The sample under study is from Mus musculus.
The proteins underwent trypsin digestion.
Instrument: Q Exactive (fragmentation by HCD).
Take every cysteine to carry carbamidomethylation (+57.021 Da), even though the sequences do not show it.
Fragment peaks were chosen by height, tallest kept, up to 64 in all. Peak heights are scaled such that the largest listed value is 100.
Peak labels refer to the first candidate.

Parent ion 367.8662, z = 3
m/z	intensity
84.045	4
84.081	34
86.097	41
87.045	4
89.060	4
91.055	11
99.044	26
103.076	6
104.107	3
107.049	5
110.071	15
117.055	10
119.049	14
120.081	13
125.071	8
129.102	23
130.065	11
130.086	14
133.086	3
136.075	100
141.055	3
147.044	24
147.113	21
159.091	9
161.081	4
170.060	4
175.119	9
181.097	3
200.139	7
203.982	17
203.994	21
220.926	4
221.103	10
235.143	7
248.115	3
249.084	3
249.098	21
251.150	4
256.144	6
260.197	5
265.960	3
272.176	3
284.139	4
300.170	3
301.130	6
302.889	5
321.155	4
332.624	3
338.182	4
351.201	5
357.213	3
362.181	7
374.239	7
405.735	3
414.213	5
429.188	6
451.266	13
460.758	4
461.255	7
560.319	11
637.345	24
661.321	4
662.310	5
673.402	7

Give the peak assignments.
147.113 y1 | 260.197 y2 | 374.239 y3 | 560.319 y4 | 673.402 y5 | 405.735 y6²⁺ | 429.188 b3 | 129.102 y1-H2O | 130.086 y1-NH3 | 357.213 y3-NH3 | 461.255 y7-NH3²⁺ | 414.213 int(LWN) | 84.045 imm. Q-NH3 | 84.081 imm. K-NH3 | 86.097 imm. L/I | 110.071 imm. H | 136.075 imm. Y | 159.091 imm. W

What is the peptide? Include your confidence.
YQHLWNIK
Confidence: very strong
Also possible: none found

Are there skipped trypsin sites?
Count: 0.

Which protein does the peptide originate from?
Glutathione S-transferase kappa 1 (Gstk1, Q9DCM2), residues 29 to 36.

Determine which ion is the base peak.
Assignment for m/z 136.075: imm. Y, i.e. the immonium ion of tyrosine.

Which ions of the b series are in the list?
b3.